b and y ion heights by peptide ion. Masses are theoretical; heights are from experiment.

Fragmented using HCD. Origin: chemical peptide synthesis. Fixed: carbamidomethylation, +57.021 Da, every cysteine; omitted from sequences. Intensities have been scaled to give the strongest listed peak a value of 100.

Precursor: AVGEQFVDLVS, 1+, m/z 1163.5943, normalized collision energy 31
[171.113, 15%] b2
[228.134, 10%] b3
[357.177, 43%] b4
[485.235, 61%] b5
[632.304, 100%] b6
[731.372, 55%] b7
[846.399, 70%] b8
[959.483, 41%] b9
[1058.552, 12%] b10

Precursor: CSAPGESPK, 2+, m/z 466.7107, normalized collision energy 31
[147.113, 7%] y1
[244.166, 15%] y2
[248.070, 21%] b2
[307.661, 27%] y6 2+
[319.107, 22%] b3
[331.198, 11%] y3
[517.262, 11%] y5
[614.314, 100%] y6
[685.352, 43%] y7
[772.384, 22%] y8

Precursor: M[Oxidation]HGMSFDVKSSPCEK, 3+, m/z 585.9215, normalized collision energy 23
[285.102, 20%] b2
[418.203, 20%] y7 2+
[467.737, 100%] y8 2+
[707.303, 40%] y6
[736.331, 60%] y13 2+
[822.291, 50%] b7
[921.359, 20%] b8

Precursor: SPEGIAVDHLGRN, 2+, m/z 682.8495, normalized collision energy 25
[133.061, 6%] y1
[185.092, 21%] b2
[289.162, 4%] y2
[314.135, 19%] b3
[346.183, 29%] y3
[371.156, 34%] b4
[441.233, 5%] y8 2+
[459.267, 18%] y4
[484.240, 52%] b5
[497.775, 5%] y9 2+
[510.261, 2%] b10 2+
[526.286, 41%] y10 2+
[555.277, 29%] b6
[590.807, 42%] y11 2+
[596.326, 38%] y5
[616.823, 49%] b12 2+
[639.333, 54%] y12 2+
[654.346, 25%] b7
[711.353, 57%] y6
[769.373, 20%] b8
[810.422, 42%] y7
[881.459, 100%] y8
[906.432, 9%] b9
[994.543, 11%] y9
[1019.516, 14%] b10
[1051.564, 28%] y10
[1076.537, 4%] b11
[1180.607, 14%] y11

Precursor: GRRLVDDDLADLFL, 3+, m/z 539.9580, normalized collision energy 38
[132.102, 8%] y1
[279.170, 6%] y2
[349.209, 11%] b6 2+
[406.722, 12%] b7 2+
[464.236, 24%] b8 2+
[520.778, 5%] b9 2+
[556.296, 6%] b10 2+
[578.318, 2%] y5
[613.810, 100%] b11 2+
[670.352, 8%] b12 2+
[743.886, 1%] b13 2+

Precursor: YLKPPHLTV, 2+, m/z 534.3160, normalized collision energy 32
[110.071, 7%] imm(H)
[118.086, 5%] y1
[219.134, 16%] y2
[235.142, 2%] y4 2+
[277.155, 16%] b2
[368.711, 20%] b6 2+
[396.242, 9%] y7 2+
[425.253, 5%] b7 2+
[452.784, 2%] y8 2+
[469.277, 6%] y4
[475.777, 6%] b8 2+
[502.302, 3%] b4
[566.330, 11%] y5
[663.382, 100%] y6
[736.414, 16%] b6
[791.477, 39%] y7
[849.498, 6%] b7
[904.561, 7%] y8

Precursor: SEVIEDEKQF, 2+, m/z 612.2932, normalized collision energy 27
[166.086, 10%] y1
[217.082, 100%] b2
[294.145, 5%] y2
[316.150, 61%] b3
[422.240, 13%] y3
[429.234, 8%] b4
[465.724, 9%] b8 2+
[551.282, 11%] y4
[558.277, 7%] b5
[666.309, 19%] y5
[795.352, 50%] y6
[908.436, 41%] y7
[930.441, 30%] b8
[1007.504, 23%] y8
[1058.500, 10%] b9

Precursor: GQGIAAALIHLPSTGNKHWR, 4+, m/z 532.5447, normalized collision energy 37
[175.119, 11%] y1
[186.087, 37%] b2
[243.109, 21%] b3
[249.632, 7%] y3 2+
[361.198, 12%] y2
[361.521, 1%] y9 3+
[399.216, 5%] y10 3+
[444.902, 9%] y11 3+
[449.736, 4%] y7 2+
[482.597, 5%] y12 3+
[493.252, 6%] y8 2+
[498.257, 19%] y3
[520.292, 4%] y13 3+
[541.778, 42%] y9 2+
[543.971, 6%] y14 3+
[567.650, 4%] y15 3+
[591.329, 8%] y16 3+
[598.320, 16%] y10 2+
[626.352, 5%] y4
[666.850, 23%] y11 2+
[723.392, 11%] y12 2+
[740.395, 3%] y5
[779.934, 4%] y13 2+
[797.417, 7%] y6
[815.452, 7%] y14 2+
[850.971, 5%] y15 2+
[886.489, 7%] y16 2+
[898.464, 7%] y7
[985.496, 7%] y8
[1082.549, 100%] y9
[1195.633, 16%] y10
[1332.692, 8%] y11

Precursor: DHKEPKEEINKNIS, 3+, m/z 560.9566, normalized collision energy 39
[106.050, 11%] y1
[110.071, 21%] imm(H)
[219.134, 8%] y2
[253.093, 100%] b2
[304.145, 2%] b5 2+
[368.193, 11%] b6 2+
[381.188, 15%] b3
[432.714, 4%] b7 2+
[497.235, 7%] b8 2+
[510.231, 42%] b4
[553.777, 7%] b9 2+
[575.315, 6%] y5
[586.320, 3%] y10 2+
[610.799, 6%] b10 2+
[674.846, 10%] b11 2+
[688.399, 2%] y6
[731.868, 4%] b12 2+
[735.378, 2%] b6
[993.464, 3%] b8
[1106.548, 4%] b9

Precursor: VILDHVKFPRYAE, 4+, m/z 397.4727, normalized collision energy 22
[148.060, 10%] y1
[213.160, 10%] b2
[219.098, 1%] y2
[318.161, 4%] y5 2+
[382.873, 9%] y9 3+
[391.695, 3%] y6 2+
[421.216, 5%] y10 3+
[455.743, 3%] y7 2+
[458.910, 100%] y11 3+
[480.610, 5%] b12 3+
[496.605, 85%] y12 3+
[505.277, 4%] y8 2+
[573.806, 8%] y9 2+
[578.330, 1%] b5
[631.320, 25%] y10 2+
[635.315, 12%] y5
[687.862, 22%] y11 2+
[782.383, 3%] y6
[910.478, 1%] y7